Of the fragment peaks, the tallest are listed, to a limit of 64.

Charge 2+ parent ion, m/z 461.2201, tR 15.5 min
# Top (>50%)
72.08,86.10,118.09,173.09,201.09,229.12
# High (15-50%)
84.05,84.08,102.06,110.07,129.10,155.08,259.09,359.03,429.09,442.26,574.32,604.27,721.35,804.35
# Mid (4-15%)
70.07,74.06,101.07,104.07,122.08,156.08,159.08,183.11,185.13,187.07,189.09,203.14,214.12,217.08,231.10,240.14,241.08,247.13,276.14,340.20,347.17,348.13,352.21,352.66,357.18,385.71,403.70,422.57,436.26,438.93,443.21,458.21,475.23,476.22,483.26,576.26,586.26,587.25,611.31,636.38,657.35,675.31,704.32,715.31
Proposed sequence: ESMKQAEV
Assignment confidence: 0.50
Close rivals: AEM[+15.9949]KAQEV, probability 0.40
Precursor neutral mass: 920.426 Da
What each peak is, assuming the first: 72.08 Imm-V, 84.05 Imm-E-18, 84.08 Imm-K-17, 101.07 Imm-Q, 102.06 a1, 118.09 y1, 189.09 a2, 217.08 b2, 229.12 y2-18, 247.13 y2, 347.17 int(SMK), 348.13 b3, 458.21 b4-18, 475.23 int(SMKQ), 476.22 b4, 574.32 y5, 586.26 b5-18, 587.25 b5-17, 604.27 b5, 675.31 b6, 804.35 b7

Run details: The sample was sourced from Homo sapiens. Experimental condition: strain: HMy2.C1R transfected with HLA-B*40:02; material: B lymphoblastoid cells; extract: HLA class I-bound peptides (W6/32 immunoaffinity, acid elution). The peptides were not produced by a protease digestion step. Fragment spectra were generated by HCD and measured on Q Exactive.